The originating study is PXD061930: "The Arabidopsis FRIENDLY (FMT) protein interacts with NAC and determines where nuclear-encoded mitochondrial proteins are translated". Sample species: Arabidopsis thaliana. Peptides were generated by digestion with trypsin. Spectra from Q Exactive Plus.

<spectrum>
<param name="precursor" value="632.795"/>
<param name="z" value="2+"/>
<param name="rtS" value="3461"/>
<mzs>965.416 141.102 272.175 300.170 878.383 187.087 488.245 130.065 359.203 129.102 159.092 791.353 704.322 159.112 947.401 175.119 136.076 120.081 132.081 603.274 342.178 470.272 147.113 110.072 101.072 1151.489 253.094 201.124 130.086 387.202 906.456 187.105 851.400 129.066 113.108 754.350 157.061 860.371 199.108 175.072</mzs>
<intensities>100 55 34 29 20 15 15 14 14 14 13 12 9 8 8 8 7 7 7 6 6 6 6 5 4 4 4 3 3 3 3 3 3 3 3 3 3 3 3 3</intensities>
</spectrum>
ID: LWSSSTDEPSR - almost certain
Mods: none | Monoisotopic mass: 1263.5731 Da | Intensity explained: 62% | Bonds covered: 9 of 10 | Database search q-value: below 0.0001 | Neutral mass: 1263.575 Da
Assignments: y9 (965.416), a2 (272.175), b2 (300.170), y8 (878.383), y4 (488.245), y3 (359.203), W immonium (159.092), y7 (791.353), y6 (704.322), y9-H2O (947.401), y1 (175.119), y5 (603.274), y3-NH3 (342.178), y10 (1151.489), b3 (387.202), int. SS-H2O (157.061), y8-H2O (860.371), int. SS (175.072)